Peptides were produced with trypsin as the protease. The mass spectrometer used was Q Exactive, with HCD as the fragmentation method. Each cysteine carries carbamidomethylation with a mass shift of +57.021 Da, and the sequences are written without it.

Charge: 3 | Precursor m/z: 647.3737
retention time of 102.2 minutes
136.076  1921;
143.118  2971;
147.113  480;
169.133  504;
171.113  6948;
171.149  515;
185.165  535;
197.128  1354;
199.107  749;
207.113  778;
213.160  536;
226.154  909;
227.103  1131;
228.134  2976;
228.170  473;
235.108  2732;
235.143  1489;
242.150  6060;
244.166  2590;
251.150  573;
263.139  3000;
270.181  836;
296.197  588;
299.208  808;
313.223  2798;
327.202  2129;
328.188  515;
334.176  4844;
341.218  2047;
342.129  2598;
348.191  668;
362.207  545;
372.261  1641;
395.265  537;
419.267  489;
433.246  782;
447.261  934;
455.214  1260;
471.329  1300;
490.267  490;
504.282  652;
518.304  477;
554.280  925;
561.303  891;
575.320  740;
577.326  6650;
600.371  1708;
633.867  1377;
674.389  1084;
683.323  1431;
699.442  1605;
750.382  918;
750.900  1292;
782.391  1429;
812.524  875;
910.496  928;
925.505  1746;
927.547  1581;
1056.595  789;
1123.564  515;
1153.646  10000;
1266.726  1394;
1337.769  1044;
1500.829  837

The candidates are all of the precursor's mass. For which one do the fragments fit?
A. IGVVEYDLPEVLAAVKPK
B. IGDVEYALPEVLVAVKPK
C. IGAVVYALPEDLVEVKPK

IGAVVYALPEDLVEVKPK, choice C.

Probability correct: 99%
Annotated peaks: 136.076 -> Imm-Y, 143.118 -> a2, 147.113 -> y1, 171.113 -> b2, 185.165 -> int(LV-CO), 199.107 -> int(PE-CO), 207.113 -> int(YA-CO), 213.160 -> int(LV), 226.154 -> y2-H2O, 227.103 -> int(PE), 228.134 -> int(GAV), 228.170 -> int(VK), 235.108 -> int(YA), 235.143 -> int(VY-CO), 242.150 -> b3, 244.166 -> y2, 263.139 -> int(VY), 270.181 -> int(AVV), 313.223 -> a4, 327.202 -> int(GAVV), 328.188 -> int(DLV), 334.176 -> int(VYA), 341.218 -> b4, 342.129 -> int(PED), 348.191 -> int(YAL), 362.207 -> int(VVY), 372.261 -> y3, 433.246 -> int(AVVY), 447.261 -> int(VYAL), 455.214 -> int(LPED), 471.329 -> y4, 554.280 -> int(PEDLV), 577.326 -> y10++, 600.371 -> y5, 633.867 -> y11++, 674.389 -> b7, 683.323 -> int(PEDLVE), 699.442 -> y6, 812.524 -> y7, 927.547 -> y8, 1056.595 -> y9, 1153.646 -> y10, 1266.726 -> y11, 1337.769 -> y12, 1500.829 -> y13